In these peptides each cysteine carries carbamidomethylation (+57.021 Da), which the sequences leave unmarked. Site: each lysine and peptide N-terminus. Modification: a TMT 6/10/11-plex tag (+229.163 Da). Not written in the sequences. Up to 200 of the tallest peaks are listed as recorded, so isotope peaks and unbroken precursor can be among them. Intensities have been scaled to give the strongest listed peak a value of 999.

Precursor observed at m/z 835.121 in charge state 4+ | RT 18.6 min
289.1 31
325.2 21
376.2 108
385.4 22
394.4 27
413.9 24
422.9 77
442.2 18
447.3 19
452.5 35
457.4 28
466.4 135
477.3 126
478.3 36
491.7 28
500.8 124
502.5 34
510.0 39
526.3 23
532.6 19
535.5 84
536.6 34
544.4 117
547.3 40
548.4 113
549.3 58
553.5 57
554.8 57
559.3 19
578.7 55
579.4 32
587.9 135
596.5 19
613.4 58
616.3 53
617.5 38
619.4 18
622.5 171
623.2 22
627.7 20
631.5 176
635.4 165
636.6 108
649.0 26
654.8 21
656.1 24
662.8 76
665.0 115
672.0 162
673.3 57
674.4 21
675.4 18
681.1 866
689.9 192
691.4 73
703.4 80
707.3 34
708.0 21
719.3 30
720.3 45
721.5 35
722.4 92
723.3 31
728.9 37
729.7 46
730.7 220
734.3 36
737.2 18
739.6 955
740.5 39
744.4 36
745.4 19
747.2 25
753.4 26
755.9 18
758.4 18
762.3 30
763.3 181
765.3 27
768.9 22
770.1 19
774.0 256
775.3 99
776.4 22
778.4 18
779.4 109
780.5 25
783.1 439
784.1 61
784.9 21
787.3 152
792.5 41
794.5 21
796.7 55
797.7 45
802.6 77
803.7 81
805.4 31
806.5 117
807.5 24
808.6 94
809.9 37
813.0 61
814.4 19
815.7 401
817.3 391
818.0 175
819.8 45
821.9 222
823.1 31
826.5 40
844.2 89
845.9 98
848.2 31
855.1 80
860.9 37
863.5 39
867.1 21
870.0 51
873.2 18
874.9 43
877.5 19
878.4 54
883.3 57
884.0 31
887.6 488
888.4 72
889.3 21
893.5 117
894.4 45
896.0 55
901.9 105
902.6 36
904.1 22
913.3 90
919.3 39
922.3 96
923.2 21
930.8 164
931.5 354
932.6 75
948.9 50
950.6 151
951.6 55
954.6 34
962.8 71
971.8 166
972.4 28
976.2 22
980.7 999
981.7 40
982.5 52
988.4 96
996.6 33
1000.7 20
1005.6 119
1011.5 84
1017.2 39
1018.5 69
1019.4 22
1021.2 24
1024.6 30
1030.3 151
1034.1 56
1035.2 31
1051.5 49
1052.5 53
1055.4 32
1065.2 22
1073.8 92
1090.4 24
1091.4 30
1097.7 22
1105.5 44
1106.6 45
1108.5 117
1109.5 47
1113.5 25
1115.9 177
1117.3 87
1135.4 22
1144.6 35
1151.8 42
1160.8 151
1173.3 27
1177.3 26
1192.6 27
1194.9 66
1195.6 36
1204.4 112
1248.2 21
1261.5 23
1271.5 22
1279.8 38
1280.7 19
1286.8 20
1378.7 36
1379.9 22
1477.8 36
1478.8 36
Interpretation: GSQGGGGGGSSSSSVVSSGGDEGYGTGGGGSSATSGGR
Chance of being right: 0.99
Lower-ranked matches: none in contention
PTMs: only the fixed ones; Molecular formula: C125[13C]4H206N43[15N]O60; Backbone bonds with an ion: 25 of 37; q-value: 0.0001; Source protein: Zinc finger protein AEBP2 (AEBP2, Q6ZN18); Residues: 166-203; Protein's organism: Homo sapiens
Fragment matches: 289.1 y3, 376.2 y4, 477.3 y5, 478.3 y5 13C, 502.5 b3, 548.4 y6, 616.3 b5, 635.4 y7, 665.0 y16 2+, 673.3 b6, 674.4 b6 13C, 722.4 y8, 723.3 y8 13C, 739.6 b16 2+, 779.4 y9, 780.5 y9 13C, 783.1 b17 2+, 787.3 b8 or y18 2+, 806.5 y19-H2O 2+, 815.7 y19 2+, 844.2 y20 2+, 845.9 b19-H2O 2+, 855.1 b19 2+, 887.6 y21 2+, 893.5 y11, 894.4 y11 13C, 930.8 y22 2+, 931.5 b10, 932.6 b10 13C, 950.6 y12, 951.6 y12 13C, 980.7 y23 2+, 1005.6 b22 2+, 1018.5 b11, 1019.4 b11 13C, 1030.3 y24 2+, 1051.5 y13, 1073.8 y25 2+, 1105.5 b12, 1108.5 y14, 1109.5 y14 13C, 1115.9 b24 2+, 1117.3 y26 2+, 1160.8 y27 2+, 1192.6 b13, 1204.4 y28 2+, 1378.7 b15, 1379.9 b15 13C, 1477.8 b16, 1478.8 b16 13C

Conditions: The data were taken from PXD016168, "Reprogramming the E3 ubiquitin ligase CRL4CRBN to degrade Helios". The biological material was derived from Homo sapiens. Experimental condition: run type: fraction series; strain: Jurkat; material: cells; health: T-cell acute lymphoblastic leukemia cell line; time: 4 hours; tmt channels: vehicle (DMSO) x3, ALV1 1 µM, ALV2 1 µM; fraction: 14. The protein sample was treated with trypsin for digestion. MS instrument: Orbitrap Fusion Lumos | fragmentation: CID. Fragment tolerance: 0.5 m/z.